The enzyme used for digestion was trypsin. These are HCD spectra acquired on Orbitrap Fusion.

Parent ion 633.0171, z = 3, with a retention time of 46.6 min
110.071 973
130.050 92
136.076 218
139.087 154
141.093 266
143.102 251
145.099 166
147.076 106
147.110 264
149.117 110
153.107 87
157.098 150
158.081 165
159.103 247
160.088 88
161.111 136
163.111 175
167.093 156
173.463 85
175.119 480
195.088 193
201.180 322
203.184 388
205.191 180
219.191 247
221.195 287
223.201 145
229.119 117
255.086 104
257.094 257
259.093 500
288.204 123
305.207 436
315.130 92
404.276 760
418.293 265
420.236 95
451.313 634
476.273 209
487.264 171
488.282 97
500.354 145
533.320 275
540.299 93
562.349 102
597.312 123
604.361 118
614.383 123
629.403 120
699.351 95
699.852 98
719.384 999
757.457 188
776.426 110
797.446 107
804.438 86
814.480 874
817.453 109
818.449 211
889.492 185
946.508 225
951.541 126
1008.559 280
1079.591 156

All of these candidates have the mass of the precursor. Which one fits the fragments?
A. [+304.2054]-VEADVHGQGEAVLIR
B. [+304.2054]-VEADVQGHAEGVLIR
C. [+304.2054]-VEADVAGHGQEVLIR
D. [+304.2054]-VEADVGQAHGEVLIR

Which one? C, [+304.2054]-VEADVAGHGQEVLIR.

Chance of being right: 0.99
Peak identities:
- 175.12: y1
- 288.20: y2
- 500.35: y4
- 629.40: y5
- 757.46: y6
- 814.48: y7
- 951.54: y8
- 476.27: y8²⁺
- 1008.56: y9
- 1079.59: y10
- 540.30: y10²⁺
- 404.28: b1
- 533.32: b2
- 604.36: b3
- 719.38: b4
- 818.45: b5
- 889.49: b6
- 946.51: b7
- 699.35: b11²⁺
- 797.45: y7-NH3
- 167.09: int. GH-CO
- 195.09: int. GH
- 229.12: int. EV
- 315.13: int. GQE
- 110.07: imm. H
- 699.85: b11²⁺ M+1